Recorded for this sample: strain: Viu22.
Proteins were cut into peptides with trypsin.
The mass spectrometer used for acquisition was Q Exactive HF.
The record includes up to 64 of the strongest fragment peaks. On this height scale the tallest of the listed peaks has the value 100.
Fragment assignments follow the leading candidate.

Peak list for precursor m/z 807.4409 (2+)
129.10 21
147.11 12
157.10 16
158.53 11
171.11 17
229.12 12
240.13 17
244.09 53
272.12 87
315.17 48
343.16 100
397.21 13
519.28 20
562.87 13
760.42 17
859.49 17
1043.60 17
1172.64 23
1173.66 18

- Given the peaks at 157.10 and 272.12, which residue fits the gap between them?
  Delta = 115.02; match: aspartate (D) (residue mass 115.03).

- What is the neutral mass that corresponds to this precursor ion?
  With 1.00728 as the proton mass, (m/z − 1.00728) × 2 = 1612.867 Da.

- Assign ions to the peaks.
  y1 +K (147.11); y4 +KED (519.28); y6 +LQ (760.42); y7 +V (859.49); y9 +AL (1043.60); y10 +E (1172.64); b2 +VG (157.10); b3 +D (272.12); b4 +A (343.16); a2 (129.10); a4 (315.17); int(AV) (171.11); int(VE) (229.12); int(GDA) (244.09)

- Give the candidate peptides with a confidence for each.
  * VGDAVEALVLQKEDK (confident)

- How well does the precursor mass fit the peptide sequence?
  Calculated m/z 807.4409 implies an error of 0.0 ppm.

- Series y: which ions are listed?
  y1, y4, y6, y7, y9 and y10.

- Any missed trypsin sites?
  Yes, 1; the enzyme did not cut after K12.

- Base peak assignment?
  m/z 343.16 is due to b4, that is, the first 4 residues (VGDA), charge 1+.